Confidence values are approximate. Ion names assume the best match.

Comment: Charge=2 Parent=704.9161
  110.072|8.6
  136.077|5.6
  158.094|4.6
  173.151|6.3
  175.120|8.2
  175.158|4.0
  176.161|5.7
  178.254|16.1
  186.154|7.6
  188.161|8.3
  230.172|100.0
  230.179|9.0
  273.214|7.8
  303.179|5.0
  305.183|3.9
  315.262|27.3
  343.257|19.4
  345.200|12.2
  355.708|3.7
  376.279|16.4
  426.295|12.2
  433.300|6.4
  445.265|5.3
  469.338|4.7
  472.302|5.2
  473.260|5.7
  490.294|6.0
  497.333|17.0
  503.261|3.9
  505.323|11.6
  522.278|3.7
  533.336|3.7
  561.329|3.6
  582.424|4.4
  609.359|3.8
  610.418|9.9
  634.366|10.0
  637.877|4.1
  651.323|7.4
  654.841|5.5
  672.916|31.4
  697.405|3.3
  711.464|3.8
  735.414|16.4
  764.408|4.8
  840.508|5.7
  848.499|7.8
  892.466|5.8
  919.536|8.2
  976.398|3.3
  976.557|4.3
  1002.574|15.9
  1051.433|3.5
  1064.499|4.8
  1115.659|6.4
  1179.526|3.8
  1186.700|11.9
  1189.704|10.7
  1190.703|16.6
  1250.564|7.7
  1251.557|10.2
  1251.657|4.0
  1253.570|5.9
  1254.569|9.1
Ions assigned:
376.279: y1 +K[TMT6plex]
505.323: y2 +E
634.366: y3 +E
735.414: y4 +T
848.499: y5 +I
919.536: y6 +A
343.257: b1 +[TMT6plex]-L
490.294: b2 +M[Oxidation]
561.329: b3 +A
1002.574: y7-CH4SO
426.295: b2-CH4SO
497.333: b3-CH4SO
610.418: b4-CH4SO
711.464: b5-CH4SO
840.508: b6-CH4SO
315.262: a1
533.336: a3
672.916: prec-CH4SO++
230.172: intact tag
Peptide matches:
  [TMT6plex]-LM[Oxidation]AITEEK[TMT6plex] [99%]
Modifications: a TMT 6/10/11-plex tag on the N-terminus, oxidation on M2 and a TMT 6/10/11-plex tag on K8
Elemental formula: C56[13C]8H111N11[15N]2O19S
Monoisotopic mass: 1407.8049 Da
Error: +9.0 ppm
Intensity explained: 53%
Bond coverage: 7 of 7
Protein's organism: Desulfitobacterium hafniense
Order not fixed by the main ion series: none

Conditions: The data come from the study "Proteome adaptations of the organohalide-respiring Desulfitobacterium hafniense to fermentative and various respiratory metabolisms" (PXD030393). Organism(s): Desulfitobacterium hafniense DCB-2. Conditions of this sample: strain: DCB-2; material: cells; extract: OFF-Gel peptide fraction; fraction: 02. Proteolysis: trypsin. Instrument and fragmentation method: Orbitrap Fusion Lumos, HCD.